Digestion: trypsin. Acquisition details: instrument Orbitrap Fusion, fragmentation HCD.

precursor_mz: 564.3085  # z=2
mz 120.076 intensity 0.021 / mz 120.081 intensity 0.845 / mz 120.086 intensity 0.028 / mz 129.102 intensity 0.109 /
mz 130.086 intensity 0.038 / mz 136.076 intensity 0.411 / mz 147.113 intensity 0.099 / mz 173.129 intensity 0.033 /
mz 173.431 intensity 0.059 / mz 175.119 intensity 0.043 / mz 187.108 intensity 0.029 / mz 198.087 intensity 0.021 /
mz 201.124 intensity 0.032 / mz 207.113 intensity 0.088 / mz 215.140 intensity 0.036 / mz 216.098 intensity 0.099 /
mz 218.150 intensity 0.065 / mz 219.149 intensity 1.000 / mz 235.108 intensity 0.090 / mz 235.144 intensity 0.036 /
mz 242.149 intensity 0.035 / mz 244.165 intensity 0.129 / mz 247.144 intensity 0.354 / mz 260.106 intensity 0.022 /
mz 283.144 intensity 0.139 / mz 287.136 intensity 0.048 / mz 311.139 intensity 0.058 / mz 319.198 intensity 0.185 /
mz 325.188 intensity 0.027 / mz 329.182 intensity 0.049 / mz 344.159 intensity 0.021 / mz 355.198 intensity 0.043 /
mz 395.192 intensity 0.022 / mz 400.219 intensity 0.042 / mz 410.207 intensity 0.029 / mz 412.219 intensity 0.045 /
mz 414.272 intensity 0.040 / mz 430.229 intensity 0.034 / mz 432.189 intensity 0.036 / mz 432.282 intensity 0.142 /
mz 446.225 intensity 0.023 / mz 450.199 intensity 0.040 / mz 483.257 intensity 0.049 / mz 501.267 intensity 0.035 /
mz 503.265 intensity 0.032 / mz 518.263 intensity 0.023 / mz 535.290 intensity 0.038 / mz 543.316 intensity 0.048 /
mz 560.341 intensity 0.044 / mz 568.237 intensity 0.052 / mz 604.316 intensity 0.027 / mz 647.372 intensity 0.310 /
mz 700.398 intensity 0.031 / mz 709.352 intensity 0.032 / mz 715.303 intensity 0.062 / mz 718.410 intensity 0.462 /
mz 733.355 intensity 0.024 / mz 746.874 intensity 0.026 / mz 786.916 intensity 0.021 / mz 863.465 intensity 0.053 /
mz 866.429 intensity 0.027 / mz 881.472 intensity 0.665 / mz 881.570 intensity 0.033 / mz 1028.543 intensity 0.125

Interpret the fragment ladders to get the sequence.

The neutral mass of the precursor (m/z 564.3085, 2+) is 1126.602 Da.

y ladder from the C-terminus, baseline water + proton = 19.018:
y1 147.113: +128.095 = K
y2 218.150: +71.037 = A
y3 319.198: +101.048 = T
y4 432.282: +113.084 = L/I
y5 560.341: +128.059 = Q
y6 647.372: +87.031 = S
y7 718.410: +71.038 = A
y8 881.472: +163.062 = Y
y9 1028.543: +147.071 = F
Remaining mass between the last y ion and MH+: 99.07 = V

b ions read from the N-terminal end; the starting point is a proton (1.007):
b2 247.144: +246.137 = a gap (could be F + V, in either order)
b3 410.207: +163.063 = Y

The peptide that matches is VFYASQLTAK, with a calculated mass of 1126.602 Da. Note that the steps do not separate L from I.

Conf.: 99%
Fragment annotation:
120.081	imm F
129.102	y1-18
130.086	y1-17
136.076	imm Y
147.113	y1
198.087	int SQ-18
201.124	y2-17
207.113	int YA-28
215.140	int LT
216.098	int SQ
218.150	y2
219.149	a2
235.108	int YA
242.149	int QL
247.144	b2
283.144	int FY-28
287.136	int ASQ
311.139	int FY
319.198	y3
329.182	int SQL
400.219	int ASQL
410.207	b3
414.272	y4-18
430.229	int SQLT
432.282	y4
450.199	int YASQ
543.316	y5-17
560.341	y5
647.372	y6
700.398	y7-18
718.410	y7
863.465	y8-18
881.472	y8
1028.543	y9